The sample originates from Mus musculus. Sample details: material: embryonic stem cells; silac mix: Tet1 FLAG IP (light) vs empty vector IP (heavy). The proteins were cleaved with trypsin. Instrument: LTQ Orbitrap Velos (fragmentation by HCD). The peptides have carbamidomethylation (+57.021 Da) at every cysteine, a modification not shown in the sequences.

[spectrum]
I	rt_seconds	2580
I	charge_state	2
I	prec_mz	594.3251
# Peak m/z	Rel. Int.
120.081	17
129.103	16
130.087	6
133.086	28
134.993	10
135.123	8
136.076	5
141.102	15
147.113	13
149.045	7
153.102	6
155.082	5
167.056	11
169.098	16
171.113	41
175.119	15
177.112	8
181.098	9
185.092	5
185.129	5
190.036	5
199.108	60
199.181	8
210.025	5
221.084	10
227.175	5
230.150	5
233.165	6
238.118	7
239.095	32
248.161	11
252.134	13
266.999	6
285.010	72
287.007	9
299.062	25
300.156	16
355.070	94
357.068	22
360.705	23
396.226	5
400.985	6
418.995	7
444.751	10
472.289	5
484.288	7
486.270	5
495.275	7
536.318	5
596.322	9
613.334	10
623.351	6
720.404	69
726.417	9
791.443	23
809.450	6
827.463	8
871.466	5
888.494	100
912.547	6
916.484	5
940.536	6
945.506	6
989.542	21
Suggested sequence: TPTPAPSFLTR [0.99]
Modified residues: none
Molecular formula: C54H86N14O16
Precursor error: +0.9 ppm
Intensity explained: 47%
Backbone bonds with an ion: 7 of 10
Protein: Methylcytosine dioxygenase TET1 (Tet1, Q3URK3)
Protein's organism: Mus musculus
Measured neutral mass: 1186.636 Da
Order taken from the database: T1-P2, F8-T10
Explained peaks:
120.081 → Imm-F
141.102 → int. PA-CO
169.098 → int. PA
171.113 → a2
175.119 → y1
181.098 → b2-H2O
185.092 → int. PS
199.108 → b2
300.156 → b3
360.705 → y6++
396.226 → y7++
444.751 → y8++
486.270 → y9-H2O++
495.275 → y9++
536.318 → y4
613.334 → int. PAPSFL
623.351 → y5
720.404 → y6
791.443 → y7
871.466 → y8-NH3
888.494 → y8
989.542 → y9